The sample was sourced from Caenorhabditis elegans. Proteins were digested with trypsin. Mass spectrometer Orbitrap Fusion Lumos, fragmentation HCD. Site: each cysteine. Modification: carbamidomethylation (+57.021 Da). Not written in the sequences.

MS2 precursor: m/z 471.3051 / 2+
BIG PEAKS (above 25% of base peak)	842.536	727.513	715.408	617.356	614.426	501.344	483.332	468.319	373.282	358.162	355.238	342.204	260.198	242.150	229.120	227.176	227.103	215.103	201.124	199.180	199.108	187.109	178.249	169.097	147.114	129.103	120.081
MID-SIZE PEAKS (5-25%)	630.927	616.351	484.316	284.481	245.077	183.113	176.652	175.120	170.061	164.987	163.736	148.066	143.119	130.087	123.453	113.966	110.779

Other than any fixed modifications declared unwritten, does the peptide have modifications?
No, none.

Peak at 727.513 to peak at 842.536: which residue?
The interval measures 115.023 and matches aspartate (D), residue mass 115.027.

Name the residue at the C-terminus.
Lysine, K.

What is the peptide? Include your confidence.
VDLLQLIK
Assignment confidence: very strong, 99%

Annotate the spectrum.
129.103 y1-H2O, 130.087 y1-NH3, 147.114 y1, 187.109 a2, 215.103 b2, 260.198 y2, 342.204 int(DLL), 355.238 int(LLQ), 373.282 y3, 468.319 int(LLQL), 483.332 y4-H2O, 484.316 y4-NH3, 501.344 y4, 614.426 y5, 727.513 y6, 842.536 y7

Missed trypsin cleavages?
No.

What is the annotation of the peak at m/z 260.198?
At m/z 260.198: y2, corresponding to the last 2 residues (IK), charge 1+.

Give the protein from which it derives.
mRNA-decapping enzyme 1 (dcap-1, Q9N363), residues 179 to 186.

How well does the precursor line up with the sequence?
Compared with the calculated m/z (471.3051), the error amounts to -0.1 ppm.